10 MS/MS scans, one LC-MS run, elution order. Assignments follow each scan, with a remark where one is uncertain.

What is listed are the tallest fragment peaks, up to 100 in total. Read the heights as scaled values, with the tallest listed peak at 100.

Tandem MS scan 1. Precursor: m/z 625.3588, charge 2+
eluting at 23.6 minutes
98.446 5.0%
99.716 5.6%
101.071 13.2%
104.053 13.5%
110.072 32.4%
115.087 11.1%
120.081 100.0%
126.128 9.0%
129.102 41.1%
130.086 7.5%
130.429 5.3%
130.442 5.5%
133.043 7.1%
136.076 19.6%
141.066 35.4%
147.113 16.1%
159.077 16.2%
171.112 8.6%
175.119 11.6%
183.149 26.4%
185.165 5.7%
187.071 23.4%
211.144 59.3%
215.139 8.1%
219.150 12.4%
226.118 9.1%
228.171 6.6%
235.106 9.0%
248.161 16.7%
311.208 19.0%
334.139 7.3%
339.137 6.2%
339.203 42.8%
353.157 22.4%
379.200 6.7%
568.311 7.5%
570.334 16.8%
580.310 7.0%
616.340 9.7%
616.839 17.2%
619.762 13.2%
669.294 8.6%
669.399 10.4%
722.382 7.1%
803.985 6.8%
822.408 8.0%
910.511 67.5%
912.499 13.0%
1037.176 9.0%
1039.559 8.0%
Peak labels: none
Rank 1: unassigned

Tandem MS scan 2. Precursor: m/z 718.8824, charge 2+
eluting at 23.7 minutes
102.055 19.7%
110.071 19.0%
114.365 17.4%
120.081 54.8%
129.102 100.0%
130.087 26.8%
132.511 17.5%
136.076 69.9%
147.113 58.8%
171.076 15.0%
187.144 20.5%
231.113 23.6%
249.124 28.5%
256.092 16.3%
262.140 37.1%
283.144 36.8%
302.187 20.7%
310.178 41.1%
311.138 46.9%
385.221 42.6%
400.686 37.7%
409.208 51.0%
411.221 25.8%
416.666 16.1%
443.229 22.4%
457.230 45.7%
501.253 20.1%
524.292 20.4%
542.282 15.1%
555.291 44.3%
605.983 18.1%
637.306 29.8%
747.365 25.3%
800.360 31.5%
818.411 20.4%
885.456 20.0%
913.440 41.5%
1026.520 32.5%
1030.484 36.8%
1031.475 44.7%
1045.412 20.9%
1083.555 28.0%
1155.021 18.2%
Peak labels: {"y1": 147.113, "y2": 310.178, "y3": 411.221, "b3": 385.221, "b5": 637.306, "b6": 800.360, "b6++": 400.686, "b7": 913.440, "b7++": 457.230, "b8": 1026.520, "y1-H2O": 129.102, "y1-NH3": 130.087, "b9-H2O++": 555.291, "a7": 885.456, "H immonium": 110.071, "Y immonium": 136.076}
Rank 1: RLDHDYILTYK
Conf.: 99%
From protein: Adenylate cyclase (ANACAC_02121, B0MFM2)

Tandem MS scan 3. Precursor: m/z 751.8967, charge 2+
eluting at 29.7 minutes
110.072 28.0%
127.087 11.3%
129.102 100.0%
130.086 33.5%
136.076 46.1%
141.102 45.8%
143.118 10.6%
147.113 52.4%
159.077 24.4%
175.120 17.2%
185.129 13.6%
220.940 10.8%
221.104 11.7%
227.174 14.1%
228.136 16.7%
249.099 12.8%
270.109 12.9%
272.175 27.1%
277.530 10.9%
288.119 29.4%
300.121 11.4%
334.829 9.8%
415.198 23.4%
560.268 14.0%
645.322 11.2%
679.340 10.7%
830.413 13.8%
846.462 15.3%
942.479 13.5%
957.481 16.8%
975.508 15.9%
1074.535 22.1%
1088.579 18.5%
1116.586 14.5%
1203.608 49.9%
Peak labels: {"y1": 147.113, "y7": 846.462, "y8": 975.508, "y9": 1088.579, "y10": 1203.608, "b3": 415.198, "y1-H2O": 129.102, "y1-NH3": 130.086, "y8-H2O": 957.481, "a2": 272.175}
Rank 1: LWDLETNQKLDK
Conf.: 90%
From protein: Phosphoribosylaminoimidazole-succinocarboxamide synthase (purC, B0MBN9)

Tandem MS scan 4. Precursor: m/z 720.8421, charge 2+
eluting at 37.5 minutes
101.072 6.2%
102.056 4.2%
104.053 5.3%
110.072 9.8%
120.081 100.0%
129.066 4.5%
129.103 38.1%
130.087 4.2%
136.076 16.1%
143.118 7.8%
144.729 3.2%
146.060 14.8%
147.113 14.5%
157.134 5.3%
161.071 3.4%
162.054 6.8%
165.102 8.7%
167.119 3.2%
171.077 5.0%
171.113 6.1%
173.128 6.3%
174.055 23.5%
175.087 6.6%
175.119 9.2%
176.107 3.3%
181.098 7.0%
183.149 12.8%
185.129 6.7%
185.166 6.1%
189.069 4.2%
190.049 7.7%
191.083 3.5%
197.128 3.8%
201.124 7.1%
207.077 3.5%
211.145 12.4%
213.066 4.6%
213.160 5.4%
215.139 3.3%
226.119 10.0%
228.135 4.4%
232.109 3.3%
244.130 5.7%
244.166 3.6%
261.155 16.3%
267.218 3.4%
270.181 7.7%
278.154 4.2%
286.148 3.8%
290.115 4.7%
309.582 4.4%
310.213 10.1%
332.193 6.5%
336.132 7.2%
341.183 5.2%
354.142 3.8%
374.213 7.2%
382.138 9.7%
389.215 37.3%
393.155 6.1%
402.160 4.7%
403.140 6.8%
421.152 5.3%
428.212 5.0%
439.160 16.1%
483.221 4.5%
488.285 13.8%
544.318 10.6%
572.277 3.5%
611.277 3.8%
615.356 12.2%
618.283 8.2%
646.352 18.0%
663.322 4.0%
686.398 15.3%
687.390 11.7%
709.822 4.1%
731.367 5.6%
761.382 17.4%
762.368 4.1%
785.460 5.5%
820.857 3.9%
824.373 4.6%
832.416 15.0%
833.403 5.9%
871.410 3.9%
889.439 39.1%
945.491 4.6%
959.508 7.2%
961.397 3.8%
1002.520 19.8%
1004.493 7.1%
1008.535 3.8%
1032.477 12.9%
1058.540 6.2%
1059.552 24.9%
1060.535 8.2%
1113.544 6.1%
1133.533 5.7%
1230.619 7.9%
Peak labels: none
Rank 1: unknown

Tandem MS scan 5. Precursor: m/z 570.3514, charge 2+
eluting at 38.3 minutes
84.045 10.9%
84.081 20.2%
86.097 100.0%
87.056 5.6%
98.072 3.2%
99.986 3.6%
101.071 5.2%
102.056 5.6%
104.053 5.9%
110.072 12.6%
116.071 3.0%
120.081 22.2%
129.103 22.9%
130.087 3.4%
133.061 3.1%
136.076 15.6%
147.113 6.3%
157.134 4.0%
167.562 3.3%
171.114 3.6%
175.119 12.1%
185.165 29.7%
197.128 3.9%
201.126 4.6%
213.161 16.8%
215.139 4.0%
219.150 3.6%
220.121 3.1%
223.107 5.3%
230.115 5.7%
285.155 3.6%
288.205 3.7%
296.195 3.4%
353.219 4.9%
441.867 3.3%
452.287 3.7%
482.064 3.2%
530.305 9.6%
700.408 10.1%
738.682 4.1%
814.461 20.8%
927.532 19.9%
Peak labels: {"y1": 175.119, "y4": 530.305, "y6": 700.408, "y7": 814.461, "y8": 927.532, "b2": 213.161, "a2": 185.165, "internal-GI": 171.114, "internal-LNG": 285.155, "Q-NH3 immonium": 84.045, "L/I immonium": 86.097, "N immonium": 87.056, "Q immonium": 101.071}
Rank 1: LVLNGILNQR
Conf.: 80%

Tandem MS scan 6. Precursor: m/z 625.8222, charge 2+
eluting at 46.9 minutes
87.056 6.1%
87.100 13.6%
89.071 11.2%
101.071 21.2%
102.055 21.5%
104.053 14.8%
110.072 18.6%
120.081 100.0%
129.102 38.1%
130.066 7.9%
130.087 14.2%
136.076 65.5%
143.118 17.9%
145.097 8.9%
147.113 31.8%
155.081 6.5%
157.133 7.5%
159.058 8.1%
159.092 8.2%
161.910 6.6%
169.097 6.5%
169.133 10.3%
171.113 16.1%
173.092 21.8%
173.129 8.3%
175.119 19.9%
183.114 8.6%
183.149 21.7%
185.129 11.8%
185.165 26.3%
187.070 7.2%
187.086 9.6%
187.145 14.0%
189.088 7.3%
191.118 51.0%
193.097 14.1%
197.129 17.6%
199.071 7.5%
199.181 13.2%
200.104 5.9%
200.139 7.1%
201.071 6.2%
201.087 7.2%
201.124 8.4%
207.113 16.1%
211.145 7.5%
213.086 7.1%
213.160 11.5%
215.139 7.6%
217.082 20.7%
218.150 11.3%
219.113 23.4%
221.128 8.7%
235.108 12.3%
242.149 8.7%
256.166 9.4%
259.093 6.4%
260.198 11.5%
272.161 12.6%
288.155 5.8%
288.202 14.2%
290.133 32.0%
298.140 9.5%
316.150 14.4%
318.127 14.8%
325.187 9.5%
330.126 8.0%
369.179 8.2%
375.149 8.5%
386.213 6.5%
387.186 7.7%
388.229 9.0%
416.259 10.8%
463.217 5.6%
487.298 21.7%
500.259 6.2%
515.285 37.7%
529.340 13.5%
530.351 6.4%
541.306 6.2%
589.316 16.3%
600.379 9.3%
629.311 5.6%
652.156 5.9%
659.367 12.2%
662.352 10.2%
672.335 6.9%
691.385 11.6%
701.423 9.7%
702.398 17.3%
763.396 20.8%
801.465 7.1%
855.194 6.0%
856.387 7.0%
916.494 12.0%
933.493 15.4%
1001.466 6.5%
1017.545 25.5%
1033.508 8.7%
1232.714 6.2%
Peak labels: {"y1": 147.113, "y2": 218.150, "y5": 515.285, "y6": 662.352, "y7": 763.396, "b2": 318.127, "b3": 375.149, "y1-H2O": 129.102, "y1-NH3": 130.087, "y2-H2O": 200.139, "y2-NH3": 201.124, "a2": 290.133, "internal-GIT": 272.161, "internal-PAE": 298.140, "internal-PAEA": 369.179, "E immonium": 102.055, "M immonium": 104.053, "F immonium": 120.081, "W immonium": 159.092}
Rank 1: MWGITFPAEAK
Conf.: 85%
From protein: UDP-galactopyranose mutase (glf, B0M9V3)

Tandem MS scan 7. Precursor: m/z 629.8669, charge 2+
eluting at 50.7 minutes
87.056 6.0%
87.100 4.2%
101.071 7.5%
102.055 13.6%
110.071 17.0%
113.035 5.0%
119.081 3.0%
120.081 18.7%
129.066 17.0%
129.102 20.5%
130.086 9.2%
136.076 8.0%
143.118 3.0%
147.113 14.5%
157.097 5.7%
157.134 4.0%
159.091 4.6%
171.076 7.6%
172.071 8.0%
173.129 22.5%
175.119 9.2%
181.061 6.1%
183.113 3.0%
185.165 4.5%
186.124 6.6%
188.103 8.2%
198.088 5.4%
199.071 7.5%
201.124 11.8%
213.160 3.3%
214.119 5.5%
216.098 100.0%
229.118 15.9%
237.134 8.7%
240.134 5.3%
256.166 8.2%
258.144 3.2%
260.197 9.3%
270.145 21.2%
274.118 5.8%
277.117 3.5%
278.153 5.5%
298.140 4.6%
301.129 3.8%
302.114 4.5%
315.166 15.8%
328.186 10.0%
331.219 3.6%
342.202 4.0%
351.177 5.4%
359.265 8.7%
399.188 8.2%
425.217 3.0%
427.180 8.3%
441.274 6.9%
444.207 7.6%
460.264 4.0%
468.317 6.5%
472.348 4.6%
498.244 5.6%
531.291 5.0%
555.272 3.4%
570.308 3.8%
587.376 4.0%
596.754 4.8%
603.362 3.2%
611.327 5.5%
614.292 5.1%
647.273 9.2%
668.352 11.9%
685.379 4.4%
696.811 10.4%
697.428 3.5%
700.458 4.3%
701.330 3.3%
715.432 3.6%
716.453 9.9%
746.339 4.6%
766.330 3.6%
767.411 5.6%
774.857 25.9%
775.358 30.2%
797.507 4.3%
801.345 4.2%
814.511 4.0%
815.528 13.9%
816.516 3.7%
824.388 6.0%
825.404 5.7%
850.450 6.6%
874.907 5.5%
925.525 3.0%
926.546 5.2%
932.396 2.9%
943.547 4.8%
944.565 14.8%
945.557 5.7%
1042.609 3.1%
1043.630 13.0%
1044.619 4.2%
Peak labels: {"y1": 147.113, "y2": 260.197, "y3": 359.265, "y4": 472.348, "y5": 587.376, "b2": 229.118, "b3": 328.186, "y1-H2O": 129.102, "y1-NH3": 130.086, "a1": 102.055, "a2": 201.124}
Rank 1: EVVRMGDIVLK
Conf.: 80%

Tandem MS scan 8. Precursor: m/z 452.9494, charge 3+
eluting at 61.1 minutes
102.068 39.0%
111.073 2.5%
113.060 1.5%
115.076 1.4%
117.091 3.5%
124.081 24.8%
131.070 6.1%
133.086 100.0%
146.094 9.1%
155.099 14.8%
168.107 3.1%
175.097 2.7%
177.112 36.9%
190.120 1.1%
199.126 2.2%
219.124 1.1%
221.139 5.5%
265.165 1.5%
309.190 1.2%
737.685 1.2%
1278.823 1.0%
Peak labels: none
Rank 1: no peptide assigned

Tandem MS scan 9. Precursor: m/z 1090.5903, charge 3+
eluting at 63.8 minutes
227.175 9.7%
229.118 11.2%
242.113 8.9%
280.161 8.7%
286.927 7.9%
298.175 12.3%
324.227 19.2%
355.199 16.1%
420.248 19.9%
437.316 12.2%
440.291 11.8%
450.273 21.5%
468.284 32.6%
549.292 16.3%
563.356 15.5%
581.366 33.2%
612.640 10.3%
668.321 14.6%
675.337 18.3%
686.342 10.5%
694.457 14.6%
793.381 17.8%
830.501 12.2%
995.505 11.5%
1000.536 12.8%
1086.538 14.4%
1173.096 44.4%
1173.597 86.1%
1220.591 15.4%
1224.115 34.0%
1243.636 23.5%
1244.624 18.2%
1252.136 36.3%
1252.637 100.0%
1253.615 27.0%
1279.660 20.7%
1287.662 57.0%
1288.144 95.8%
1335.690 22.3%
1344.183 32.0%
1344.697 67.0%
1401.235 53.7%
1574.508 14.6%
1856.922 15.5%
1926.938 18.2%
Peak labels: none
Rank 1: not identified

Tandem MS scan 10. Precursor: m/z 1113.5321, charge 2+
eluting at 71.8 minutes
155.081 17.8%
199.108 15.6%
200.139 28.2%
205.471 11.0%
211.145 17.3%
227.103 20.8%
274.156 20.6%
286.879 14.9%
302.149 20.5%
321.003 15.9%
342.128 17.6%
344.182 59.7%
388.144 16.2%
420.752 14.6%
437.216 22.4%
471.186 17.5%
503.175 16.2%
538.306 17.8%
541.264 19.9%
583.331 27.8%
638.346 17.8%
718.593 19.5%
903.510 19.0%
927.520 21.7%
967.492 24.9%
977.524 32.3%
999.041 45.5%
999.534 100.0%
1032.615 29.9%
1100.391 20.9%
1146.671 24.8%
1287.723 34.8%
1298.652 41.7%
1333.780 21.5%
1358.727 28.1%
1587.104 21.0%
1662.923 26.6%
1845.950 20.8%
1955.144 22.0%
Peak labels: none
Rank 1: no peptide assigned

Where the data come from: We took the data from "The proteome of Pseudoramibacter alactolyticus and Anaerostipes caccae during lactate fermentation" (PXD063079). The study covers Anaerostipes caccae and Pseudoramibacter alactolyticus. Proteomics of the chain-elongating bacteria Pseudoramibacter alactolyticus and Anaerostipes caccae grown on lactate with added acetate. For P. alactolyticus, the effect of leaving out acetate on the soluble proteome was also tested by comparing cultures grown on lactate with and without acetate. Conditions of this sample: material: cells; time: mid-exponential phase. Digestion of the proteins employed trypsin. Spectra were recorded on Q Exactive using HCD fragmentation.